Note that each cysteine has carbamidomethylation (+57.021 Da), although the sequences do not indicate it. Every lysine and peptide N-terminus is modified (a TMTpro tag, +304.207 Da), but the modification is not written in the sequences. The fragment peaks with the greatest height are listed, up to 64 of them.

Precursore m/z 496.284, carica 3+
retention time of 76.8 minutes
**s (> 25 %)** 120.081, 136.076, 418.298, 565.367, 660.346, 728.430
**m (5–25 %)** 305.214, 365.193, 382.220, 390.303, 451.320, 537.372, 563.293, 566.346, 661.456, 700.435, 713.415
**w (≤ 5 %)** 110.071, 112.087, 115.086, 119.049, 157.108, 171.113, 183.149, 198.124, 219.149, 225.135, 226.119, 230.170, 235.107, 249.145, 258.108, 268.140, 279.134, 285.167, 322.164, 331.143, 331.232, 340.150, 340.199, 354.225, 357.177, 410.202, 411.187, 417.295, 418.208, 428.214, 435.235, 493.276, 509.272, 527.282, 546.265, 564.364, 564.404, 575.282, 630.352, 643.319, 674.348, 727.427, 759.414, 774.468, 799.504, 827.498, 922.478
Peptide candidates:
#1 LFYVPQRPY (0.99)
Calculated monoisotopic mass: 1485.8305 Da
Share of listed intensity explained: 80%
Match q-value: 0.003
From protein: ATP-binding cassette sub-family D member 3 (Abcd3, P16970)
Protein positions: 505-513
Order not shown by the fragments: P8-Y9
Fragment ions: 279.134 (y2); 435.235 (y3); 563.293 (y4); 660.346 (y5); 759.414 (y6); 922.478 (y7); 418.298 (b1); 565.367 (b2); 728.430 (b3); 827.498 (b4); 418.208 (y3-NH3); 546.265 (y4-NH3); 643.319 (y5-NH3); 322.164 (y5-NH3²⁺); 390.303 (a1); 537.372 (a2); 700.435 (a3); 799.504 (a4); 198.124 (internal PQ-CO); 226.119 (internal PQ); 285.167 (internal QR); 382.220 (internal PQR); 112.087 (imm. R-NH3); 120.081 (imm. F); 136.076 (imm. Y); 305.214 (cleaved tag)

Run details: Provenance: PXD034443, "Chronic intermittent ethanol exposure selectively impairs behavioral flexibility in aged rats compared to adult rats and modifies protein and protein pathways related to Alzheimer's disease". The specimen is from Rattus norvegicus. Sample conditions: material: hippocampus; time: young adult (8 weeks old at start); tmt mix: ethanol gavage and water gavage rats; fraction: 22. The enzyme used for digestion was trypsin. Note that the instrument was Q Exactive HF.